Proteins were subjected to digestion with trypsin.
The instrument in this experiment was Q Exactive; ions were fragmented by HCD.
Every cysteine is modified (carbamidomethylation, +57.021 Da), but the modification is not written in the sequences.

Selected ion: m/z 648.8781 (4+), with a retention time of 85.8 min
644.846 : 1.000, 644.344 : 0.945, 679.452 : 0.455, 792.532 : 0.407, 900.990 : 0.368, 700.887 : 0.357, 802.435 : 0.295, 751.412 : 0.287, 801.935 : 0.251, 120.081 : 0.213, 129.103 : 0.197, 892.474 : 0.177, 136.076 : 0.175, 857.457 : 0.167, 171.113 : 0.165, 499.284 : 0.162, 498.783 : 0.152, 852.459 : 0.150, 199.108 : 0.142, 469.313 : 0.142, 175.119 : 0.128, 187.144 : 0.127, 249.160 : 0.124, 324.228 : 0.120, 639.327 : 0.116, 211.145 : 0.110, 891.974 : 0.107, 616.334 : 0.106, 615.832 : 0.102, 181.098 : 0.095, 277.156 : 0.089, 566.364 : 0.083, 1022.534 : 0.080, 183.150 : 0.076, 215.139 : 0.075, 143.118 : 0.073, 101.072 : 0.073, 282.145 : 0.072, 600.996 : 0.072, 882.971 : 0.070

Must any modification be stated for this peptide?
No, none.

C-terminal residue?
Arginine, i.e. R.

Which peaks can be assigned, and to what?
175.119 = y1; 498.783 = y8^2; 615.832 = y10^2; 644.344 = y11^2; 700.887 = y12^2; 751.412 = y13^2; 801.935 = y14^2; 852.459 = y15^2; 900.990 = y16^2; 600.996 = y16^3; 469.313 = b4; 566.364 = b5; 679.452 = b6; 792.532 = b7; 891.974 = y16-H2O^2; 892.474 = y16-NH3^2; 143.118 = internal-IG-CO; 171.113 = internal-IG; 181.098 = internal-PT-H2O; 183.150 = internal-LP-CO; 187.144 = internal-TI-CO; 199.108 = internal-PT; 211.145 = internal-LP; 215.139 = internal-TI; 324.228 = internal-LPI; 101.072 = immonium Q; 120.081 = immonium F; 499.284 = y8^2+i; 616.334 = y10^2+i; 644.846 = y11^2+i; 802.435 = y14^2+i

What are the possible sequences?
* KLNLPILPTTTIGSFPQTPELRR [99%]

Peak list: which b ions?
b4, b5, b6 and b7.

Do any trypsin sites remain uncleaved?
Missed cleavages: 2; C-terminal to K1 and R22.

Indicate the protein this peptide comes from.
5-methyltetrahydropteroyltriglutamate--homocysteine S-methyltransferase (Mp_1g04570, A0AAF6ALH6), residues 506 to 528 (shared; other genes: 1).

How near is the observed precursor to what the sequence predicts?
Calculation gives m/z 648.8773, hence an error of +1.3 ppm.